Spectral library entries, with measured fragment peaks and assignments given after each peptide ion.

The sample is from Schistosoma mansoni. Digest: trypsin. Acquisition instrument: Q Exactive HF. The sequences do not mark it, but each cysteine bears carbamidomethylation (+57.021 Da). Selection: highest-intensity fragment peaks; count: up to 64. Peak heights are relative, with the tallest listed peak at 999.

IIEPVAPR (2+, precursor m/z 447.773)
(72.08,156) imm(V)
(80.68,19)
(80.68,19)
(80.68,22)
(84.04,35) imm(E-18)
(84.08,50)
(86.10,965) imm(L/I)
(87.06,18)
(101.07,27)
(102.06,53) imm(E)
(110.07,59)
(115.09,22)
(120.08,60)
(129.10,59)
(130.09,21)
(136.08,372)
(139.12,165)
(147.11,25)
(158.09,37) y1-17
(169.13,39) int. PV-28
(173.09,48)
(175.12,128) y1
(181.10,19)
(197.13,46) int. PV
(199.18,519) a2
(201.09,47)
(204.13,41)
(207.11,32)
(209.09,28)
(215.14,36) int. IE-28
(227.17,215) b2
(242.15,20)
(243.13,41) int. IE
(246.16,24)
(249.16,42)
(253.09,160)
(255.14,97) y2-17
(272.17,115) y2
(280.16,51)
(298.14,37)
(326.18,36) y3-17
(340.16,22)
(343.21,131) y3
(357.19,25)
(360.03,28)
(369.18,22)
(371.24,23)
(374.21,136)
(430.19,31)
(442.28,107) y4
(479.19,72)
(487.30,257)
(509.29,61)
(539.33,999) y5
(550.22,145)
(621.26,136)
(650.36,366) y6-18
(668.37,451) y6
(692.30,50)
(693.41,40)
(721.04,49)
(721.40,107)
(723.04,75)
(781.46,37) y7
Posterior probability: 0.99

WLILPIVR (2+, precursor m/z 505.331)
(159.09,634) imm(W)
(167.05,148)
(170.06,158)
(170.57,79)
(175.12,171) y1
(199.33,304)
(199.34,133)
(199.35,97)
(200.14,89)
(272.18,295) a2
(283.14,93)
(299.06,208)
(300.17,133) b2
(301.06,195)
(305.03,87)
(339.80,86)
(419.00,650)
(484.32,275) y4
(487.26,444)
(494.52,103)
(597.41,259) y5
(624.77,114)
(707.47,117)
(710.49,999) y6
(771.14,147)
(806.31,157)
(823.57,244) y7
(843.34,162)
Posterior probability: 0.99

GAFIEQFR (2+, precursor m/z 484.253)
(69.07,31)
(72.08,359)
(80.52,34)
(80.52,36)
(80.53,20)
(84.04,54) imm(E-18)
(84.08,74)
(86.10,999) imm(L/I)
(101.07,89) a2
(102.05,90) imm(E)
(120.08,626) imm(F)
(129.07,26) b2
(129.10,108)
(130.09,21)
(136.08,67)
(139.12,227)
(143.12,33)
(147.11,50)
(159.11,54)
(175.12,63) y1
(183.15,41)
(185.09,20)
(187.11,40)
(199.18,20)
(201.12,27)
(203.10,22)
(211.14,20)
(212.10,70)
(228.13,21)
(231.11,19)
(233.16,125)
(276.13,56) b3
(305.16,23) y2-17
(309.16,21)
(322.19,42) y2
(325.19,24)
(394.24,44)
(399.17,21)
(399.20,26)
(399.23,29)
(399.28,25)
(407.27,34)
(422.24,112)
(431.26,70)
(433.22,25) y3-17
(450.24,106) y3
(454.23,31)
(471.26,24)
(489.27,33)
(535.32,61)
(542.29,31)
(551.28,134)
(560.30,76)
(579.29,494) y4
(624.34,21)
(637.38,27)
(664.37,229)
(692.37,362) y5
(769.39,19)
(777.45,94)
(780.43,60)
(839.44,94) y6
(855.56,21)
(867.46,70)
Posterior probability: 0.99

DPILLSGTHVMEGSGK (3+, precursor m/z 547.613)
(120.08,351)
(125.07,61)
(129.07,50)
(129.10,585) y1-18
(130.09,247) y1-17
(136.08,178)
(143.12,202)
(147.11,319) y1
(171.08,103)
(173.13,999)
(175.12,198)
(183.11,55)
(183.15,148)
(185.09,323) a2
(185.16,49)
(187.11,90) y2-17
(196.06,71)
(199.13,131)
(199.18,519)
(200.14,258)
(201.12,320)
(204.13,60) y2
(211.14,57)
(213.09,309) b2
(217.08,119)
(227.17,204)
(228.13,118)
(229.12,131)
(244.17,63)
(251.15,66)
(260.20,65)
(285.12,53)
(294.18,55)
(298.17,54) a3
(325.19,60)
(326.17,302) b3
(328.11,52)
(334.21,48)
(348.19,169) y4
(439.25,85) b4
(454.21,238)
(477.23,47) y5
(482.24,64)
(545.25,68) y11^2
(567.30,208)
(568.34,66)
(575.30,75)
(608.27,306) y6
(682.32,195)
(707.34,378) y7
(753.34,139)
(768.41,70)
(779.37,856)
(791.42,80)
(795.43,75)
(830.40,57)
(844.40,250) y8
(866.42,316)
(869.47,82)
(894.40,185)
(970.58,48)
(1002.47,86) y10
(1005.50,57)
(1089.49,322) y11
Posterior probability: 0.99